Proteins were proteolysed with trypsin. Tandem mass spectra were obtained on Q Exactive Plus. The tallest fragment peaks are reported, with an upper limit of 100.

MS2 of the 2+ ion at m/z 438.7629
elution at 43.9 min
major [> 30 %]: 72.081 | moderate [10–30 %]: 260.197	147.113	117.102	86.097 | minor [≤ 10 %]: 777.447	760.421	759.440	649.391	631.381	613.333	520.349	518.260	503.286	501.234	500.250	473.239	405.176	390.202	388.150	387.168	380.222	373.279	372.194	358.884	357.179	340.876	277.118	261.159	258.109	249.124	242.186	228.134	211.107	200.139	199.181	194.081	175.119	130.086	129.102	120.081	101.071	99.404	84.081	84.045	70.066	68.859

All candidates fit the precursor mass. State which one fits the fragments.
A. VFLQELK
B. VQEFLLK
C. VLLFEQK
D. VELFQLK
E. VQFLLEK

Candidate B.

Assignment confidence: near certain
Annotated peaks: 72.081 = imm(V); 84.045 = imm(E-H2O); 84.081 = imm(K-NH3); 86.097 = imm(L/I); 101.071 = imm(Q); 120.081 = imm(F); 129.102 = y1-H2O; 130.086 = y1-NH3; 147.113 = y1; 200.139 = a2; 211.107 = b2-NH3; 228.134 = b2; 242.186 = y2-H2O; 249.124 = EF-CO internal; 258.109 = QE internal; 260.197 = y2; 261.159 = FL internal; 277.118 = EF internal; 357.179 = b3; 372.194 = EFL-H2O internal; 373.279 = y3; 380.222 = y6-H2O(2+); 387.168 = QEF-H2O internal; 390.202 = EFL internal; 405.176 = QEF internal; 503.286 = EFLL internal; 518.260 = QEFL internal; 520.349 = y4; 631.381 = y5-H2O; 649.391 = y5; 759.440 = y6-H2O; 760.421 = y6-NH3; 777.447 = y6